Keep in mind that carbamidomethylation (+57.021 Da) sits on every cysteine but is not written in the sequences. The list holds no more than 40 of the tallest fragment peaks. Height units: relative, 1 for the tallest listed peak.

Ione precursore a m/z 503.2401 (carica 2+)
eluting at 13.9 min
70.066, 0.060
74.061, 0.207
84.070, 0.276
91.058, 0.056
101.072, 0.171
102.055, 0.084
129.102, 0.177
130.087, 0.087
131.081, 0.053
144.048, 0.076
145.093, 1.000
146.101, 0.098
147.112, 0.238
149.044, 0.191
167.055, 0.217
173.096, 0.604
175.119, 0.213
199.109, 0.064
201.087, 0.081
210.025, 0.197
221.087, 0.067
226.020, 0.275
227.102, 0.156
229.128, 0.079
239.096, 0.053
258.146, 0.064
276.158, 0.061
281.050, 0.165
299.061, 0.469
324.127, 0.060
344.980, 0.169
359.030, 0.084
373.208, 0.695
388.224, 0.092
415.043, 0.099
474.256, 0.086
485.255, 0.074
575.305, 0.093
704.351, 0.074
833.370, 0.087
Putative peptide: TAEETTPEK
Match confidence: near certain
Formula: C41H68N10O19
Calculated mass: 1004.4662 Da
Bond coverage: 6 of 8
Measured neutral mass: 1004.466 Da
Assigned peaks: y(3) = 373.21; y(1) = 147.11; a(1) = 74.06; y(1)-H2O = 129.10; y(5) = 575.31; y(1)-NH3 = 130.09; y(4) = 474.26; E immonium = 102.06; y(6) = 704.35; y(2)-H2O = 258.15; y(2) = 276.16; P immonium = 70.07

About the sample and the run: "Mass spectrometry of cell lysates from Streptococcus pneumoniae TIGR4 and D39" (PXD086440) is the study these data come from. Organisms in this study: Streptococcus pneumoniae TIGR4 and Streptococcus pneumoniae D39. Recorded for this sample: strain: TIGR4; genotype: wild type; material: cell lysate; extract: size-exclusion fractions 4-5, >10 kDa, SDS-PAGE band. The protein sample was treated with trypsin for digestion. The spectra were recorded on Q Exactive HF.